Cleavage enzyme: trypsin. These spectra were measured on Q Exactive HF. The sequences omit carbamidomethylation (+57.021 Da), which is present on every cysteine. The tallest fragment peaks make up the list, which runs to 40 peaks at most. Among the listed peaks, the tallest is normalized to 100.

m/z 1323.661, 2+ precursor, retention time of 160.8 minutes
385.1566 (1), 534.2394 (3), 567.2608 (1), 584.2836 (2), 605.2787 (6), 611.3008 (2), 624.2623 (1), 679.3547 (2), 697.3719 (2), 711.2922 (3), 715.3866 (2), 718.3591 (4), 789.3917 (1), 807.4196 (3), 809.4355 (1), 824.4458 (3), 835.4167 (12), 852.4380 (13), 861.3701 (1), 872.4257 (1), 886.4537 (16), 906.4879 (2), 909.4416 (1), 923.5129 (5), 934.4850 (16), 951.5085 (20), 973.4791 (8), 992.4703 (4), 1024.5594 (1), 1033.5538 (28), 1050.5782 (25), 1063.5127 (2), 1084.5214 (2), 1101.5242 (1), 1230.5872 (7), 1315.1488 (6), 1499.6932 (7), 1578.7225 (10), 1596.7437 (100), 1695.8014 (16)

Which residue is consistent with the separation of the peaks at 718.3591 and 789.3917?
A difference of 71.0326 is observed; it matches alanine (A), residue mass 71.0371.

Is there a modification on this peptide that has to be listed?
None.

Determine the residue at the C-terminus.
K, lysine.

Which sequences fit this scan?
QLCLSLHVVPGPDEQSPALAEEEK
Assignment confidence: 99%

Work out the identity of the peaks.
* 534.2394 = y4
* 605.2787 = y5
* 718.3591 = y6
* 789.3917 = y7
* 886.4537 = y8
* 973.4791 = y9
* 1101.5242 = y10
* 1230.5872 = y11
* 1499.6932 = y14
* 1596.7437 = y15
* 1695.8014 = y16
* 715.3866 = b6
* 852.4380 = b7
* 951.5085 = b8
* 1050.5782 = b9
* 1084.5214 = y10-NH3
* 1578.7225 = y15-H2O
* 385.1566 = b3-NH3
* 584.2836 = b5-H2O
* 697.3719 = b6-H2O
* 835.4167 = b7-NH3
* 934.4850 = b8-NH3
* 1033.5538 = b9-NH3
* 872.4257 = b16-NH3++
* 824.4458 = a7
* 923.5129 = a8
* 1315.1488 = prec-NH3++
* 611.3008 = int(PALAEE)
* 624.2623 = int(PGPDEQ)

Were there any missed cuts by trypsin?
No, none.

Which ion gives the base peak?
What appears at m/z 1596.7437 is y15, namely the last 15 residues (PGPDEQSPALAEEEK), charge 1+.